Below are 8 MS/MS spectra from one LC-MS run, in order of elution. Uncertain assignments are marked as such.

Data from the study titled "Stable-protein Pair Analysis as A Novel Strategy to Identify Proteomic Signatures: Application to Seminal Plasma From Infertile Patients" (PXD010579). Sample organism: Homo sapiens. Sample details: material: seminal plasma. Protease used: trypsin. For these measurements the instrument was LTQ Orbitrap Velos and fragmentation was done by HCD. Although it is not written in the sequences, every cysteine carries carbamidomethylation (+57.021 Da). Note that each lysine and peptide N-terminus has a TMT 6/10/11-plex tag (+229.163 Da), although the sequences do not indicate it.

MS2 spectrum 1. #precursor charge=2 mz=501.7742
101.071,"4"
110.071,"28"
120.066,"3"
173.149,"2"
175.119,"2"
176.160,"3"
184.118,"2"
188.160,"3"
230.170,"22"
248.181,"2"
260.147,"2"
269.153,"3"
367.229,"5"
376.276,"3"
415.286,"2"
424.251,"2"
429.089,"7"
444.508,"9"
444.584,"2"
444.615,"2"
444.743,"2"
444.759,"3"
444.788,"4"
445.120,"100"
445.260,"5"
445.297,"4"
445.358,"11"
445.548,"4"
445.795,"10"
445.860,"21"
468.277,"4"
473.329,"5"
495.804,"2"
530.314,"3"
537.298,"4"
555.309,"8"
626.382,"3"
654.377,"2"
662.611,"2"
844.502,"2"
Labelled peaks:
120.07 y1 +T
367.23 b1 +H
468.28 b2 +T
555.31 b3 +S
654.38 b4 +V
537.30 b3-H2O
626.38 a4
101.07 immonium Q
110.07 immonium H
230.17 cleaved tag
Hits:
- HTSVQTT - likely
Measured neutral mass: 1001.534 Da

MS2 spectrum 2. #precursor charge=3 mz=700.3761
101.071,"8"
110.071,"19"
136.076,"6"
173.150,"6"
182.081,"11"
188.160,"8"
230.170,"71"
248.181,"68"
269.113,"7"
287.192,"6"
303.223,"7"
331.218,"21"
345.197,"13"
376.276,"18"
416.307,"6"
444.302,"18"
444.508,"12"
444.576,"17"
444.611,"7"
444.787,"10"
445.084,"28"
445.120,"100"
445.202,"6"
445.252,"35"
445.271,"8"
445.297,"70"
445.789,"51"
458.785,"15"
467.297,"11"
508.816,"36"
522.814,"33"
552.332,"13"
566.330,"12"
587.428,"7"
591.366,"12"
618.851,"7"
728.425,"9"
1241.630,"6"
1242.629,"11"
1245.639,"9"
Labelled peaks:
587.43 b1 +K
458.79 b5^2
522.81 b6^2 +Q
566.33 b7^2 +S
101.07 immonium Q
136.08 immonium Y
230.17 cleaved tag
Hits:
- KQGGSQSSYVLQTEE - toss-up
Measured neutral mass: 2098.106 Da

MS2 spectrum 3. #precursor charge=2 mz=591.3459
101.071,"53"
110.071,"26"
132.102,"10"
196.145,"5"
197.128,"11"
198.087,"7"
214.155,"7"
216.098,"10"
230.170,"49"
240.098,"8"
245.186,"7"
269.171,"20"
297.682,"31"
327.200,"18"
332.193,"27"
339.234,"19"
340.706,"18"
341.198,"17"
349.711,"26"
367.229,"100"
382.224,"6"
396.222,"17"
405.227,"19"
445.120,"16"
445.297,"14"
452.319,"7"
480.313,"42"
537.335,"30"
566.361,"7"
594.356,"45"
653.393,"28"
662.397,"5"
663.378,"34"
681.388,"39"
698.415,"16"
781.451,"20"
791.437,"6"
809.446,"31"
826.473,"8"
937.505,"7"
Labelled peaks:
132.10 y1 +L
245.19 y2 +L
367.23 b1 +H
480.31 b2 +L
537.34 b3 +G
594.36 b4 +G
297.68 b4^2
681.39 b5 +S
341.20 b5^2
809.45 b6 +Q
405.23 b6^2
937.51 b7 +Q
663.38 b5-H2O
332.19 b5-H2O^2
791.44 b6-H2O
396.22 b6-H2O^2
339.23 a1
452.32 a2
566.36 a4
653.39 a5
781.45 a6
198.09 int(SQ-H2O)
216.10 int(SQ)
101.07 immonium Q
110.07 immonium H
230.17 cleaved tag
Hits:
- HLGGSQQLL - near certain
Matched intensity: 80%
Measured neutral mass: 1180.677 Da
Termini: one end was not made by the enzyme

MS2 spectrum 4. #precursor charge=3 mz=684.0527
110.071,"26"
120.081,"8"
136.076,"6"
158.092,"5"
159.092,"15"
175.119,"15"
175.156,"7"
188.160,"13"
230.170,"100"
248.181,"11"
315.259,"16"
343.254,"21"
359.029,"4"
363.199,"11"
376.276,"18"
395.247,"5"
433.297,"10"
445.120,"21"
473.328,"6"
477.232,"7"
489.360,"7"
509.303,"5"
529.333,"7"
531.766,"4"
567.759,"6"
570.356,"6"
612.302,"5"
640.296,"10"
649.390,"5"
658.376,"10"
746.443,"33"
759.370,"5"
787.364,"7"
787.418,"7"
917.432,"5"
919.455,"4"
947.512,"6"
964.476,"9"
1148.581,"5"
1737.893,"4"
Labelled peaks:
376.28 y1 +K
489.36 y2 +L
649.39 y3 +C
746.44 y4 +P
343.25 b1 +L
529.33 b2 +W
658.38 b3 +E
787.42 b4 +E
315.26 a1
159.09 immonium W
230.17 cleaved tag
Hits:
- LWEECKPCLK - near certain
Matched intensity: 50%
Protein match: Clusterin (CLU, P10909)
Measured neutral mass: 2049.136 Da
Termini: one end was not made by the enzyme

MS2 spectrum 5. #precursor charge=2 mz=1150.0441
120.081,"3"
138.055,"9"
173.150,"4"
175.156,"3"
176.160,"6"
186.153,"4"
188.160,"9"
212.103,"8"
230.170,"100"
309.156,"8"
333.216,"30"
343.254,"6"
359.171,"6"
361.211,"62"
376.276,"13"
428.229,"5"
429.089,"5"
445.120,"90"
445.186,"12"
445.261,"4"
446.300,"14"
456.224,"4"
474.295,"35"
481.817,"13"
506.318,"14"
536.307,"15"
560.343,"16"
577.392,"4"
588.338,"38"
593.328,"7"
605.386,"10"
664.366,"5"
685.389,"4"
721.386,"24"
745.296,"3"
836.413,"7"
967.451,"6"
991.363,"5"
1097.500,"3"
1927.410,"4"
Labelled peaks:
376.28 y1 +K
536.31 y2 +C
664.37 y3 +Q
721.39 y4 +G
836.41 y5 +D
967.45 y6 +M
361.21 b1 +M
474.30 b2 +L
588.34 b3 +N
685.39 b4 +P
333.22 a1
446.30 a2
560.34 a3
212.10 int(NP)
309.16 int(NPP)
359.17 int(PNF)
456.22 int(PPNF)
745.30 int(PPNFCE)
120.08 immonium F
230.17 cleaved tag
Hits:
- MLNPPNFCEMDGQCK - near certain
Matched intensity: 65%
Protein match: Antileukoproteinase (SLPI, P03973)
Measured neutral mass: 2298.074 Da
Termini: one end was not made by the enzyme

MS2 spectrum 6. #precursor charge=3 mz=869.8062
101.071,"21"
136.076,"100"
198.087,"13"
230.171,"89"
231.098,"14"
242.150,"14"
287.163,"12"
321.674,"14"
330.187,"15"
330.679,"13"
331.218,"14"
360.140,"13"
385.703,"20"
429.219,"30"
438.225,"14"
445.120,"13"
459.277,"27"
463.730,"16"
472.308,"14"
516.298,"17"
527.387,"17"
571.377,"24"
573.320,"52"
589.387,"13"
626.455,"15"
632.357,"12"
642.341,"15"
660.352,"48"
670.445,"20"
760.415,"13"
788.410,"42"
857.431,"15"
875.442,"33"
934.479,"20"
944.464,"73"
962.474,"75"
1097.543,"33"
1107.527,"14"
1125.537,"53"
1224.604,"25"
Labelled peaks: nothing assigned
Hits: unknown
Measured neutral mass: 2606.397 Da

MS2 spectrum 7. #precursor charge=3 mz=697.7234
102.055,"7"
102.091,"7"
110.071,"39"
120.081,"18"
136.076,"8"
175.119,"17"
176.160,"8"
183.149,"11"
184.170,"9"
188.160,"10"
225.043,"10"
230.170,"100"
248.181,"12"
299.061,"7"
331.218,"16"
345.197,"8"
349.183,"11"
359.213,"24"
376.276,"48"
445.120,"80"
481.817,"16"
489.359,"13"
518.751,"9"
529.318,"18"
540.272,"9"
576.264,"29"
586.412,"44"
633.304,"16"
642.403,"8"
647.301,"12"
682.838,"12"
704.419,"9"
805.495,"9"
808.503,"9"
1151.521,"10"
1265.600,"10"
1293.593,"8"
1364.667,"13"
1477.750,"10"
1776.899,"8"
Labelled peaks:
376.28 y1 +K
489.36 y2 +I
586.41 y3 +P
359.21 b1 +E
529.32 b3 +LG
642.40 b4 +I
1151.52 b8
1293.59 b10 +AA
331.22 a1
1265.60 a10
102.06 immonium E
230.17 cleaved tag
Hits:
- ELGICPDDAAVIPIK with a sodium ion in place of a proton (+21.982 Da); the site is not settled - very likely
Protein match: Prolactin-inducible protein (PIP, P12273)
Measured neutral mass: 2090.148 Da

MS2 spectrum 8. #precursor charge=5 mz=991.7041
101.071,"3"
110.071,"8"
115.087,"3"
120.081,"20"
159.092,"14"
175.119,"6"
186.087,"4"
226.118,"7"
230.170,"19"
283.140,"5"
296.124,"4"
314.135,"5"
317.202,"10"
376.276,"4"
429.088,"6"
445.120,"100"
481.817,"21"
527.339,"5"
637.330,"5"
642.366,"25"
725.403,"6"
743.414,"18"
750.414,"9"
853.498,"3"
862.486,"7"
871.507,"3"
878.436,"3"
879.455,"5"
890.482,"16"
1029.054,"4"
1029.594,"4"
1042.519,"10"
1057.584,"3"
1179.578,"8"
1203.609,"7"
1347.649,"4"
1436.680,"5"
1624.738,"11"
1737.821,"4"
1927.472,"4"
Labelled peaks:
175.12 y1 +R
637.33 y5
750.41 y6 +L
879.46 y7 +E
1042.52 y8 +Y
1179.58 y9 +H
1436.68 y11 +EQ
1624.74 y13 +GM
1737.82 y14 +L
1347.65 y23^2
317.20 b1 +S
527.34 b3 +PI
642.37 b4 +D
743.41 b5 +T
890.48 b6 +F
1203.61 b9 +PTD
725.40 b5-H2O
1029.05 b15-NH3^2
862.49 a6
186.09 int(QG)
226.12 int(PQ)
283.14 int(PQG)
296.12 int(PTD-H2O)
314.14 int(PTD)
871.51 int(PIKESS)
101.07 immonium Q
110.07 immonium H
120.08 immonium F
159.09 immonium W
230.17 cleaved tag
Hits:
- SPIDTFPTDPIKESSWPQGFGQLTQLGMEQHYELGEYIR isolated at M+1 - very likely
Matched intensity: 63%
Protein match: Prostatic acid phosphatase (ACP3, P15309)
Measured neutral mass: 4953.484 Da (M+1 peak)